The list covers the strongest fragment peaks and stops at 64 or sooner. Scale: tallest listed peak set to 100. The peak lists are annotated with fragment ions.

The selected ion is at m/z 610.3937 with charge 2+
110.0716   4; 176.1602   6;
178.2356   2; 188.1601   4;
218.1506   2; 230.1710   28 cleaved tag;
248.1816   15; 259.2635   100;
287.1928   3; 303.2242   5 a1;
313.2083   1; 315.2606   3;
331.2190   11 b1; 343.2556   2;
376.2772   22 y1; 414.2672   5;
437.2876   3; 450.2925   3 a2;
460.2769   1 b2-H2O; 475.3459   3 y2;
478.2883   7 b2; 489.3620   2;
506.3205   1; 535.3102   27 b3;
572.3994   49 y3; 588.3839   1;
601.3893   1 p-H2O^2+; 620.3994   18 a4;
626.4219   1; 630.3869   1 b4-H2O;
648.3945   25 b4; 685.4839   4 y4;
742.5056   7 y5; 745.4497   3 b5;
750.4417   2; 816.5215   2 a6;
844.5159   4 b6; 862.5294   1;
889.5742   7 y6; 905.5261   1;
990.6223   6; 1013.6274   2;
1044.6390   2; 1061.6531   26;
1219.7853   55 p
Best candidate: [+229.1629]-TFGLPVK[+229.1629]
Confidence: 99%
Lower-ranked matches: none in contention
Modifications: a TMT 6/10/11-plex tag on the N-terminus and a TMT 6/10/11-plex tag on K7; Elemental formula: C53[13C]8H100N10[15N]2O13; Share of listed intensity explained: 59%; Bonds covered: 6 of 6; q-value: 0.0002; Precursor neutral mass: 1218.773 Da; Order not fixed by the main ion series: none

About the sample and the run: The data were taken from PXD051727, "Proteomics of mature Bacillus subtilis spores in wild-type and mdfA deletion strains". Derived from Bacillus subtilis PY79. Sample conditions: strain: PY79; material: mature spores; extract: high pH reversed-phase peptide fraction; fraction: 8. The digest was prepared with trypsin. The instrument was Orbitrap Fusion.